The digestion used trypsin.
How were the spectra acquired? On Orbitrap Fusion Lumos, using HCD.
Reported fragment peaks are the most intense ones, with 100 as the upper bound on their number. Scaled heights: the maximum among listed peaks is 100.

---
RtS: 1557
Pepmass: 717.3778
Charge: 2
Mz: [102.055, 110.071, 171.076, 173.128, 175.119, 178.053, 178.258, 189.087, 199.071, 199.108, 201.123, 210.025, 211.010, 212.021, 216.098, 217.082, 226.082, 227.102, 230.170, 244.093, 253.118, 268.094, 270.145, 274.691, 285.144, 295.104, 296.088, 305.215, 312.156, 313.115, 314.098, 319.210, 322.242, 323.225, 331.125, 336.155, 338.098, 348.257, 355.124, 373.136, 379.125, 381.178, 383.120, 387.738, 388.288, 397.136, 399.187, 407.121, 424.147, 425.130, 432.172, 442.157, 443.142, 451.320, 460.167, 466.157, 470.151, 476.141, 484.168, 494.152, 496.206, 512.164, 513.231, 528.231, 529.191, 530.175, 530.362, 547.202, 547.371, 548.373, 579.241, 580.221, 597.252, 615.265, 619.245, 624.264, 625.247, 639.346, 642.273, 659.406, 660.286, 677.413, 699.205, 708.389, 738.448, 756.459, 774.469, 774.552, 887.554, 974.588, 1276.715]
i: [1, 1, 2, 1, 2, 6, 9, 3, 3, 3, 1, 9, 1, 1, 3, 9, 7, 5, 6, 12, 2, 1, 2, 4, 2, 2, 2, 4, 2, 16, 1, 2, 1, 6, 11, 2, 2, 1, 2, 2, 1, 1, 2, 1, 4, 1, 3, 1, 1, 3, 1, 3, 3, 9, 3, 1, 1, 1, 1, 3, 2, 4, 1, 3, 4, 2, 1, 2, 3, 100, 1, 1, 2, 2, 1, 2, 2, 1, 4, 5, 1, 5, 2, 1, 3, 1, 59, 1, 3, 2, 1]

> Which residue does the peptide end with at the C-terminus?
Residue: lysine (K).

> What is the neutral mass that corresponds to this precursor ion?
1432.741 Da = 2 × (m/z − 1.00728).

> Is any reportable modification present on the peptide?
Yes, this peptide carries a TMTpro tag on K10.

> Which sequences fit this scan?
SENESLPEPK[TMTpro] (almost certain, 99%)

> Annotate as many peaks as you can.
| m/z | ion |
|---|---|
| 548.373 | y2 |
| 774.469 | y4 |
| 313.115 | b3-H2O |
| 244.093 | internal-EN |
| 331.125 | b3 |
| 451.320 | y1 |
| 217.082 | b2 |
| 226.082 | internal-EN-H2O |
| 659.406 | y3-H2O |
| 227.102 | internal-PE |
| 677.413 | y3 |
| 305.215 | intact tag |
| 642.273 | b6-H2O |
| 529.191 | b5-H2O |
| 460.167 | b4 |
| 199.071 | b2-H2O |
| 887.554 | y5 |
| 199.108 | internal-PE-CO |
| 216.098 | internal-EN-CO |
| 189.087 | a2 |
| 442.157 | b4-H2O |
| 443.142 | b4-NH3 |
| 547.202 | b5 |
| 355.124 | internal-ENE-H2O |
| 974.588 | y6 |
| 373.136 | internal-ENE |
| 530.175 | b5-NH3 |
| 530.362 | y2-H2O |
| 102.055 | Imm-E |
| 432.172 | a4 |
| 314.098 | b3-NH3 |
| 201.123 | internal-SL |
| 660.286 | b6 |
| 756.459 | y4-H2O |
| 173.128 | internal-SL-CO |

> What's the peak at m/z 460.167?
The peak at m/z 460.167 is b4: the first 4 residues (SENE), charge 1+.